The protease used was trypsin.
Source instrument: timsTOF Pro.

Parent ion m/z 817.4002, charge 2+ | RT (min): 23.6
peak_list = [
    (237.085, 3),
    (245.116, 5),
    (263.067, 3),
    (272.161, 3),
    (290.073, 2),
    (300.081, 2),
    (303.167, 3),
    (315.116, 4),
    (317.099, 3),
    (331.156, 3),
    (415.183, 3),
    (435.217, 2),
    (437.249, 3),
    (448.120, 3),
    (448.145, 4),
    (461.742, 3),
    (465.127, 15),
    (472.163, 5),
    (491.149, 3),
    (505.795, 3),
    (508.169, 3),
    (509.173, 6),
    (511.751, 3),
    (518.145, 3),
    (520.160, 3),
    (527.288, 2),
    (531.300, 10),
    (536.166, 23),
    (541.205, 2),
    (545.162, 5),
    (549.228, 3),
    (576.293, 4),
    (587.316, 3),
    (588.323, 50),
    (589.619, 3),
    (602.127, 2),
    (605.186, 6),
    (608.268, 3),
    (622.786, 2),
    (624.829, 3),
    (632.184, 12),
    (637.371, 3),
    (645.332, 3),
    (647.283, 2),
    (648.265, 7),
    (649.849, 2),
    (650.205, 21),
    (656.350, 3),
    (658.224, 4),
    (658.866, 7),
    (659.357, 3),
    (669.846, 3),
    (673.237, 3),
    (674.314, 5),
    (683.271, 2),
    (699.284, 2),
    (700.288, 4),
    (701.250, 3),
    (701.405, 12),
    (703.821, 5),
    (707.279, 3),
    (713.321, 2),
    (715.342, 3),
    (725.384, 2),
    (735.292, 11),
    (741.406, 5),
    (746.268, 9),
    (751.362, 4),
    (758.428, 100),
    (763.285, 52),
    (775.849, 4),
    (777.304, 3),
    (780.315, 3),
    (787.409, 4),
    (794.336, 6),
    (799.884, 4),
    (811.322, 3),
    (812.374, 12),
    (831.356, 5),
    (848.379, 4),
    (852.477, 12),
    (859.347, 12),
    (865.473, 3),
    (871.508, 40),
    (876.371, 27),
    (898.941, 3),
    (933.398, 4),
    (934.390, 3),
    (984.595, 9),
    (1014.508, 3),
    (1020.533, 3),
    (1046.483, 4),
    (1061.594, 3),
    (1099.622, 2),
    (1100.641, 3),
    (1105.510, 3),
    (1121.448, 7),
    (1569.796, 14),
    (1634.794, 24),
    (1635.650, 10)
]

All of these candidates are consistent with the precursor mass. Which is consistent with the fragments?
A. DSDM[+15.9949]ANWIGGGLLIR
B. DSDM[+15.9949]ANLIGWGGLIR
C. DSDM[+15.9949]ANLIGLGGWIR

Best fit: C
Match counts for b and y ions: 5 for A, 11 for B and 14 for C.

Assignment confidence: high, 99%
Peak labels:
263.067 → internal-DM[+15.9949]
300.081 → b3-H2O
448.145 → internal-DM[+15.9949]AN
465.127 → b4
472.163 → b5-CH4SO
508.169 → a5
518.145 → b5-H2O
531.300 → y4
536.166 → b5
588.323 → y5
650.205 → b6
658.866 → y12 2+
701.405 → y6
735.292 → a7
741.406 → y7-NH3
746.268 → b7-NH3
758.428 → y7
763.285 → b7
812.374 → b8-CH4SO
848.379 → a8
859.347 → b8-NH3
871.508 → y8
876.371 → b8
933.398 → b9
984.595 → y9
1046.483 → b10